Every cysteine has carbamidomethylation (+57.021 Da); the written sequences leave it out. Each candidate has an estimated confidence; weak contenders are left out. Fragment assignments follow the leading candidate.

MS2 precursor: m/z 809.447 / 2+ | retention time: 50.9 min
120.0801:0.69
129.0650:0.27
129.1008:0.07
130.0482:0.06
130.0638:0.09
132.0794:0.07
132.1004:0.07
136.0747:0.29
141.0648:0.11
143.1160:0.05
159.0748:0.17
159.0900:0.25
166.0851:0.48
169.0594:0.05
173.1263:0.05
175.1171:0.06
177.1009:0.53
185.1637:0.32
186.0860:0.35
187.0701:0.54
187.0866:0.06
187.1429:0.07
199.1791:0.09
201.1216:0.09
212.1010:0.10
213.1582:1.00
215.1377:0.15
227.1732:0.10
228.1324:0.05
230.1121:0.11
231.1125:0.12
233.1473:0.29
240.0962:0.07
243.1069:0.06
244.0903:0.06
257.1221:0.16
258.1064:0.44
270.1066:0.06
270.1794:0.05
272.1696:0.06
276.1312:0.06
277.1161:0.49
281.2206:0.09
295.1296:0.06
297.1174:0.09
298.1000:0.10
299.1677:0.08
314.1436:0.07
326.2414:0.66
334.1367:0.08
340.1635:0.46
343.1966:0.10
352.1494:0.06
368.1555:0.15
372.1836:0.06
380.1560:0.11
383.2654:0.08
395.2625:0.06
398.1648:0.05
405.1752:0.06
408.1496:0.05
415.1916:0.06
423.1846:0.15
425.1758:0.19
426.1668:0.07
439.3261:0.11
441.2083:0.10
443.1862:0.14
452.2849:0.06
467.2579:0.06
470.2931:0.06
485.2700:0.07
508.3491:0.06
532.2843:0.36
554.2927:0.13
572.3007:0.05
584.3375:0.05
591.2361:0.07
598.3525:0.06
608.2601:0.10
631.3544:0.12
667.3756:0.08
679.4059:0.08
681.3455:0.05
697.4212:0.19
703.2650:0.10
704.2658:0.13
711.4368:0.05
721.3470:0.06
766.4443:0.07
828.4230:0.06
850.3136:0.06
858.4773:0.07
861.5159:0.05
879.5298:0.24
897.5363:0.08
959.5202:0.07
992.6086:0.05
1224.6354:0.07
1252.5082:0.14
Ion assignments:
120.0801: Imm-F
166.0851: y1
185.1637: a2
213.1582: b2
228.1324: int. GGL
240.0962: int. AGE-H2O
257.1221: int. GQA
258.1064: int. AGE
277.1161: y2-H2O
295.1296: y2
299.1677: int. IGQ
314.1436: int. GQAG
326.2414: b3
334.1367: y3-H2O
352.1494: y3
405.1752: y4-H2O
423.1846: y4
439.3261: b4
591.2361: y6-NH3
608.2601: y6
679.4059: b8-H2O
697.4212: b8
721.3470: y7
879.5298: b10-H2O
897.5363: b10
992.6086: b11-H2O
Best candidate: VLILGSGGLSIGQAGEF (high)
Modifications: none
Chemical formula: C73H120N18O23
Bonds covered: 10 of 16
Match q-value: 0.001
Observed mass: 1616.879 Da
Specificity: one end was not made by the enzyme

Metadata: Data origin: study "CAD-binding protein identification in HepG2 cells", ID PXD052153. Species sampled: Homo sapiens. Sample conditions: strain: HepG2; material: cell lysate; genotype: stable expression of FLAG-tagged CAD; treatment: pull-down with bait FLAG-CAD; extract: anti-FLAG M2 affinity purification, on-bead tryptic digest. Proteolysis: trypsin. Data were collected with HCD fragmentation on Q Exactive.